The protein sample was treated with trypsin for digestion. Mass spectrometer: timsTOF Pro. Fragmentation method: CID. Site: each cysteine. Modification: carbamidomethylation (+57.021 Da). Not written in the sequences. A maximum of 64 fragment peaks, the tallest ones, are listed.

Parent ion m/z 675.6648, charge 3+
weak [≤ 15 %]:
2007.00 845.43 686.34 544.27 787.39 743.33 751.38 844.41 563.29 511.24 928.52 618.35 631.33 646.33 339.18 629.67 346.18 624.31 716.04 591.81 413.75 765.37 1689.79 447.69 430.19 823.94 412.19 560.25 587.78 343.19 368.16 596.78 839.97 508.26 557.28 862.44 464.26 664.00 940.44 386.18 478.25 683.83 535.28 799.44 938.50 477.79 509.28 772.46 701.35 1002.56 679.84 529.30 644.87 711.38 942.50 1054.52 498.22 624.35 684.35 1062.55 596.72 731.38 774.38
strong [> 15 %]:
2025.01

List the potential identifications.
RWDVETGKDSLNLFCGK (secure)

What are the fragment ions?
343.19 -> b2, 478.25 -> b8-NH3 2+, 511.24 -> y4, 544.27 -> b9 2+, 557.28 -> b4, 587.78 -> b10 2+, 624.31 -> y5, 686.34 -> b5, 701.35 -> b12 2+, 787.39 -> b6, 844.41 -> b7, 938.50 -> y8, 2025.01 -> parent